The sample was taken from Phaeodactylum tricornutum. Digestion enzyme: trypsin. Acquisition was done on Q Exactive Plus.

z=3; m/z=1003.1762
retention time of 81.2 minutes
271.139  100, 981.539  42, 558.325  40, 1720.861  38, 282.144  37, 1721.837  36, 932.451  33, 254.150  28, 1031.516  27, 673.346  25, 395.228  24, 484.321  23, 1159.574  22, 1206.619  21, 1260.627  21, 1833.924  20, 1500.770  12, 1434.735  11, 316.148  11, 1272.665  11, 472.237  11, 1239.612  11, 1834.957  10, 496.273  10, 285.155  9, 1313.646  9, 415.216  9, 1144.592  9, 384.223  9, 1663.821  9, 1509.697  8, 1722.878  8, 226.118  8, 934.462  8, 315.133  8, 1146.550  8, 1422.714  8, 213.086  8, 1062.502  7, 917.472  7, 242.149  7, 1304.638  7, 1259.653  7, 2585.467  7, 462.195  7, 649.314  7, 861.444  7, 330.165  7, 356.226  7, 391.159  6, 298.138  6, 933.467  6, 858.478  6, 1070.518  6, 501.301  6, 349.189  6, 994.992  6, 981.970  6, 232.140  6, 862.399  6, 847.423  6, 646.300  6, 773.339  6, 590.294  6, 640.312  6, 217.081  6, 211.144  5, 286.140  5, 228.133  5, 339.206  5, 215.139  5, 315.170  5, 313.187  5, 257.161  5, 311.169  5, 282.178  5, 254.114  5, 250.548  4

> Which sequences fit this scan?
AQALFDQASEILGYDLLQVC[+57.0215]VDGPKEK
ID confidence: 99%

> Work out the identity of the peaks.
y4 (501.30), y5 (558.33), y6 (673.35), y9 (1031.52), y10 (1159.57), y11 (1272.67), y13 (1500.77), y14 (1663.82), y15 (1720.86), y16 (1833.92), y16^2+ (917.47), b3 (271.14), b4 (384.22), b9 (932.45), y4-H2O^2+ (242.15), b3-NH3 (254.11), a4 (356.23), internal-QAL (313.19), internal-SEI (330.17), internal-FDQ (391.16), internal-FDQA (462.20)

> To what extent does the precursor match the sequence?
The theoretical value, m/z 1003.1742, yields a relative error of +2.0 ppm.

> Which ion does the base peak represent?
Peak at m/z 271.139, assigned b3: the first 3 residues (AQA), charge 1+.

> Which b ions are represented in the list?
b3, b4 and b9.